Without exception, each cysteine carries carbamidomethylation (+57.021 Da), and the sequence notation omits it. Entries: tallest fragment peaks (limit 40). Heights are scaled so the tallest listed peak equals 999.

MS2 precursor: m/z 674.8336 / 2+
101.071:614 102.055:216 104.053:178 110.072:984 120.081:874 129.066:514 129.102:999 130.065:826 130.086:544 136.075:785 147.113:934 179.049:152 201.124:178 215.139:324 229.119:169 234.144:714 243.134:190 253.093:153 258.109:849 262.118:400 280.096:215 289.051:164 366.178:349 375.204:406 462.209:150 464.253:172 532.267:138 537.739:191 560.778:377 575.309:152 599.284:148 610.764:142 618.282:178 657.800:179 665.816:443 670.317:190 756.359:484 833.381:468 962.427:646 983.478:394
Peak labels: y1 +K at 147.113, y2 +S at 234.144, y4 +VM at 464.253, y8 at 983.478, y9++ +H at 560.778, y10++ +N[Deamidated] at 618.282, b2 +LN[Deamidated] at 229.119, b3 +H at 366.178, b6 +NLY at 756.359, y1-H2O at 129.102, y1-NH3 at 130.086, b4-H2O at 462.209, a2 at 201.124, p-H2O++ at 665.816, internal-N[Deamidated]H at 253.093, E immonium at 102.055, M immonium at 104.053, H immonium at 110.072, Y immonium at 136.075
Best candidate: LN[Deamidated]HNLYEVMSK
Chance of being right: 0.99
Not ruled out: none
Mods: deamidation on N2; Monoisotopic mass: 1347.6493 Da; Backbone bonds with an ion: 7 of 10; Protein match: Bridging integrator 2 (BIN2, Q9UBW5); Residues: 227-237; Taxon: Homo sapiens; Residues the ladder does not order: N4-Y6, V8-M9

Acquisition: The sample under study is from Homo sapiens. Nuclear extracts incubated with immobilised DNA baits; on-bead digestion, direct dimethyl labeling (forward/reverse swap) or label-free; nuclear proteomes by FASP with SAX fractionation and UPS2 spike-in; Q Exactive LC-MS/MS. Recorded for this sample: material: peripheral blood mononuclear cell nuclear extract; treatment: none (nuclear proteome); extract: nuclear extract, FASP digest; method: label-free, SAX fractionation; fraction: SAX pH 5. Digestion enzyme: trypsin. Fragmentation by HCD.